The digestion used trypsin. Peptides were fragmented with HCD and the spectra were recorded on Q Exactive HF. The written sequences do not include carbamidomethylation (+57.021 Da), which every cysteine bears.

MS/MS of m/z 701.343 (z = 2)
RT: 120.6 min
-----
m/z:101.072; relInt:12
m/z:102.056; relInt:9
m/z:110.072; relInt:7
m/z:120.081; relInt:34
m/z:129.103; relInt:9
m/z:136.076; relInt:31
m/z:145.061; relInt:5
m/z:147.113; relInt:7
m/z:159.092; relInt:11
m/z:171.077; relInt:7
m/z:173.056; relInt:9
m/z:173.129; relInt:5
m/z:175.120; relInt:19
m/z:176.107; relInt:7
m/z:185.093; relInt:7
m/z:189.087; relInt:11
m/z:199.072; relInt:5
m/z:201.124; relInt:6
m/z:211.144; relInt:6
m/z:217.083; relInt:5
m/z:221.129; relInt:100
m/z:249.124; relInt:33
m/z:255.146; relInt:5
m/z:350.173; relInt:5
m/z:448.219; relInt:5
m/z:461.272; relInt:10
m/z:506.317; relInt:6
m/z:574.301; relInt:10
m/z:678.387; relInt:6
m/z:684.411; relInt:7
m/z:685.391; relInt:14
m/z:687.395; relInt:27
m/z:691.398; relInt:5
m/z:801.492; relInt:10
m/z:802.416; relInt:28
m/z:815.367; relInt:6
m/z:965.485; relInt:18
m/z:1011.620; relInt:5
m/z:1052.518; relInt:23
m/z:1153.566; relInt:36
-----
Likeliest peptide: TFTSYDINWVR
Probability: 0.99
Also possible: none close
Mods: none
Calculated monoisotopic mass: 1400.6725 Da
Share of listed intensity explained: 67%
Bonds covered: 6 of 10
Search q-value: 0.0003
Species: Homo sapiens
Observed mass: 1400.671 Da
Termini: one end was not made by the enzyme
Explained peaks: y1 at 175.120, y5 at 687.395, y6 at 802.416, y7 at 965.485, y8 at 1052.518, y9 at 1153.566, b2 at 249.124, b3 at 350.173, a2 at 221.129, int. TS-H2O at 171.077, int. TS at 189.087, immonium F at 120.081, immonium Y at 136.076, immonium W at 159.092